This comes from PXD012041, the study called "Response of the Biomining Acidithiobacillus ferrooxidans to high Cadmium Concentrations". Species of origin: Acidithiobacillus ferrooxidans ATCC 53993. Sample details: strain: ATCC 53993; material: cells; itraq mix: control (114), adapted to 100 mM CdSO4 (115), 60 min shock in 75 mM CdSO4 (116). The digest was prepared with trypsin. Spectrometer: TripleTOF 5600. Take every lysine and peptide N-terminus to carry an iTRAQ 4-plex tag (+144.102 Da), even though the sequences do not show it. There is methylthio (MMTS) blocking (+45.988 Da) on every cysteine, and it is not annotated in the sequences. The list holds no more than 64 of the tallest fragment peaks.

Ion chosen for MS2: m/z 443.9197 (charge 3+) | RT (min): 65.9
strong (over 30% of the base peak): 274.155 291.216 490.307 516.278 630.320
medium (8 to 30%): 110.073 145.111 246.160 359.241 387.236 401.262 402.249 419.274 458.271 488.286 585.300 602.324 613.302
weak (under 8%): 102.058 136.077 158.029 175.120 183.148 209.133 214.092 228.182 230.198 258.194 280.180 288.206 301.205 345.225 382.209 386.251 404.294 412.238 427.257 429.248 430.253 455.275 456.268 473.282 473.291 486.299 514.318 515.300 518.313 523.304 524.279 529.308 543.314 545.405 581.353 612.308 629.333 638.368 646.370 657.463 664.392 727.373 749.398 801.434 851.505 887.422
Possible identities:
1) LAEAYGHVGLR (0.85)
Modified residues: only the fixed ones
Molecular formula: C57[13C]3H96N17[15N]O16
Matched intensity: 14%
Bond coverage: 8 of 10
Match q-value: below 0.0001
Protein's organism: Acidithiobacillus ferrooxidans
Precursor neutral mass: 1328.737 Da
Fragment ions: 110.073 [H immonium]; 136.077 [Y immonium]; 145.111 [cleaved tag]; 175.120 [y1]; 230.198 [a1]; 258.194 [b1]; 288.206 [y2]; 345.225 [y3]; 458.271 [b3]; 529.308 [b4]; 581.353 [y5]; 638.368 [y6]; 749.398 [b6]; 801.434 [y7]